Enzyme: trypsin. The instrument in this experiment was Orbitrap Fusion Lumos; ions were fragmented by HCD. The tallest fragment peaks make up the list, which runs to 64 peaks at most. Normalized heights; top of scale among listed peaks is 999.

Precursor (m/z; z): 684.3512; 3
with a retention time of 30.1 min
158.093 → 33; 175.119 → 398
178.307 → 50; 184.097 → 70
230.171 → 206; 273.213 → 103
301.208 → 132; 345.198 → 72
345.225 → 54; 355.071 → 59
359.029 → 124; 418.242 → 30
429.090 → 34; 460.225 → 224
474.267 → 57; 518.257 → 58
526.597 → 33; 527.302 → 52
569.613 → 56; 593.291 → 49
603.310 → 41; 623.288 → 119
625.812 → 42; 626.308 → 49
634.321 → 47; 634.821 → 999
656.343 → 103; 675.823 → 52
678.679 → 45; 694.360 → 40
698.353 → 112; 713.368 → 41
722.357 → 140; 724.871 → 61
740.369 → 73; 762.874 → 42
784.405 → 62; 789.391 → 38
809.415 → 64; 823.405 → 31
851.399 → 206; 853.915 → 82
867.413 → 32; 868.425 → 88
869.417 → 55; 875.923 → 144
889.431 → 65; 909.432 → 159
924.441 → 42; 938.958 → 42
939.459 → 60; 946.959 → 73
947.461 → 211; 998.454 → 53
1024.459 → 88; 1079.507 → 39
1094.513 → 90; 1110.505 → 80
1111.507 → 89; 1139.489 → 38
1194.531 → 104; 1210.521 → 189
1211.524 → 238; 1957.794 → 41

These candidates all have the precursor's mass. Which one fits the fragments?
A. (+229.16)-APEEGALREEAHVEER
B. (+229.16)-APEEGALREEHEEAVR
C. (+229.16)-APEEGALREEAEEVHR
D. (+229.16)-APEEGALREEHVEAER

B, that is, (+229.16)-APEEGALREEHEEAVR. Tally of matched b and y ions: 14 for A, 21 for B, 14 for C and 16 for D.

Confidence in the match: 99%
Ions assigned:
175.119	y1
230.171	cleaved tag
851.399	y7-H2O
875.923	y15(2+)
722.357	y6-H2O
301.208	b1
698.353	y12(2+)
656.343	b4
273.213	a1
853.915	b13(2+)
740.369	y6
889.431	b14(2+)
784.405	b6
724.871	b11(2+)
939.459	b15(2+) isotope
474.267	y4
869.417	y7
345.225	y3
998.454	y8
527.302	b3
626.308	y10-NH3(2+) isotope
634.321	y10(2+)
678.679	precursor-NH3(3+)
938.958	b15(2+)
625.812	y10-NH3(2+)
762.874	y13(2+)
713.368	b5
603.310	y5
789.391	b12(2+)
158.093	y1-NH3
867.413	y15-NH3(2+)